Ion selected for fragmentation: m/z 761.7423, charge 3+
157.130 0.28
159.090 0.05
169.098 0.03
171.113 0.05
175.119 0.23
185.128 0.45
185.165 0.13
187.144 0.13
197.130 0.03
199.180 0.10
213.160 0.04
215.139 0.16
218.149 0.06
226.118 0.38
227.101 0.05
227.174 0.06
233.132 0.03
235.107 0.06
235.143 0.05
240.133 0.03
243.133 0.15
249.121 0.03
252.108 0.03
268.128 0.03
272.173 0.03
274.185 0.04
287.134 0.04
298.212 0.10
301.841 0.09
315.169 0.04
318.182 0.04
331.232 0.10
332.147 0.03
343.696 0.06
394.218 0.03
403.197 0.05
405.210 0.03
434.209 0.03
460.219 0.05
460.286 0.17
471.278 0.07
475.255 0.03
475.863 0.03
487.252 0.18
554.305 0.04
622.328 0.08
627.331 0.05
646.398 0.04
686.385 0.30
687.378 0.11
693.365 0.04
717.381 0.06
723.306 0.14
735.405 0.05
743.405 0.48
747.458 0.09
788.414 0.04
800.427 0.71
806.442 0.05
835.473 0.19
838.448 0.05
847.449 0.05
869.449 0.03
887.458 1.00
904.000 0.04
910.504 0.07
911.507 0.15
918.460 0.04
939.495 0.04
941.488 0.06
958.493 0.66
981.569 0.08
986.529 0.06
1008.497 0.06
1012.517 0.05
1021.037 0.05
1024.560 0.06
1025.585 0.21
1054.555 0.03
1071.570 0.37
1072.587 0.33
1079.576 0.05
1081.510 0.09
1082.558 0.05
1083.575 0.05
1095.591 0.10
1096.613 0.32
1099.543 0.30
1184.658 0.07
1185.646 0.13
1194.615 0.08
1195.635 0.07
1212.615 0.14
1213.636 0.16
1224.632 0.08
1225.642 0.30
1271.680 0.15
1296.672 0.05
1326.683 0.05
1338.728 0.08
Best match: GSVYALAVNHSILASGGPESVVR
Match confidence: confident, 99%
Next best: none found
Modifications: none | Molecular formula: C100H163N29O32 | Precursor error: +1.4 ppm | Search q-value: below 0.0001 | Protein: Uncharacterized protein (SMACR_02324, A0A8S8ZXC0) | Residues: 187-209 | Measured neutral mass: 2282.205 Da | Order not shown by the fragments: G1-H10, P18-E19, S20-V21
Labelled peaks: int AV 171.113, y1 175.119, int AL 185.128, int IL-CO 199.180, b3-H2O 226.118, int PE 227.101, int IL 227.174, int YA 235.107, int NH 252.108, y2 274.185, int ILA 298.212, y6²⁺ 343.696, b5-H2O 460.219, y4 460.286, y6 686.385, y7 743.405, y8 800.427, y17-NH3²⁺ 838.448, y9-H2O 869.449, y9 887.458, y10 958.493, b10 1012.517, y11-NH3 1054.555, y11 1071.570, b11 1099.543, y12 1184.658, b12-H2O 1194.615, b12 1212.615, y13 1271.680

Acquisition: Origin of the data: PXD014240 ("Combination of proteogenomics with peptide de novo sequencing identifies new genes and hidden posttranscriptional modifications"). The origin of the sample is Sordaria macrospora. Sample details: strain: R19027 (wild type); genotype: wild type; genome: PRJNA391581; material: mycelium; time: 7 days; medium: BMM liquid medium; method: trypsin digestion, pH 8. The protease here was trypsin.